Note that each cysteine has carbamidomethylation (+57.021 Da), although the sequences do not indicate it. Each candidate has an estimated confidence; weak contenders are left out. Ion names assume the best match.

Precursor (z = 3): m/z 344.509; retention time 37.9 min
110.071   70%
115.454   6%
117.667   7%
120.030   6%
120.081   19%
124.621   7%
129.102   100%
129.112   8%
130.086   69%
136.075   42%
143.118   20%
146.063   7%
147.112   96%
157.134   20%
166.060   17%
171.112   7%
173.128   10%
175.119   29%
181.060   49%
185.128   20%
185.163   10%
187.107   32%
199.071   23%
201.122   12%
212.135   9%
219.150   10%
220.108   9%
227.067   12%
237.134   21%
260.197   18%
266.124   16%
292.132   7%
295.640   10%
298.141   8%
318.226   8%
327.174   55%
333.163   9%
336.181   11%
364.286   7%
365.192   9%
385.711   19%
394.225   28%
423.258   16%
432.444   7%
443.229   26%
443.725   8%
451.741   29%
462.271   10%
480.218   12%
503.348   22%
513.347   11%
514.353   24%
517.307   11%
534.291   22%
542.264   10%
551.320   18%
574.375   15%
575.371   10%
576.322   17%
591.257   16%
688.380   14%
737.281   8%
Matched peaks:
147.112	y1 +K
260.197	y2 +L
423.258	y3 +Y
212.135	y3^2
551.320	y4 +Q
688.380	y5 +H
394.225	y6^2 +V
451.741	y7^2 +D
129.102	y1-18
130.086	y1-17
534.291	y4-17
336.181	y5-17^2
385.711	y6-17^2
443.229	y7-17^2
227.067	b2-18
591.257	b5-18
237.134	int. VH
266.124	int. HQ
292.132	int. QY
365.192	int. VHQ
480.218	int. DVHQ
110.071	imm(H)
136.075	imm(Y)
Candidate sequences:
  EDVHQYLK (confidence 0.99)
Modified residues: none
Calculated monoisotopic mass: 1030.5084 Da
Intensity explained: 54%
Bonds covered: 7 of 7
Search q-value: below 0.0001
Observed mass: 1030.505 Da
Stretches of unproven order: none

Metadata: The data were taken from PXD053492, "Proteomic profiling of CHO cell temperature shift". Organism: Cricetulus griseus. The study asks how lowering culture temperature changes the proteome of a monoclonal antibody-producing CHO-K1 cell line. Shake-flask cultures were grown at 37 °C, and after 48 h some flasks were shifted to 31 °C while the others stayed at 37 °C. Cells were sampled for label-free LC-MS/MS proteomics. Sample details: strain: CHO-K1 (monoclonal antibody producing); material: cells; medium: SFM-II; treatment: temperature shift to 31 °C. The protein sample was treated with trypsin for digestion. Acquisition: HCD on Orbitrap Eclipse.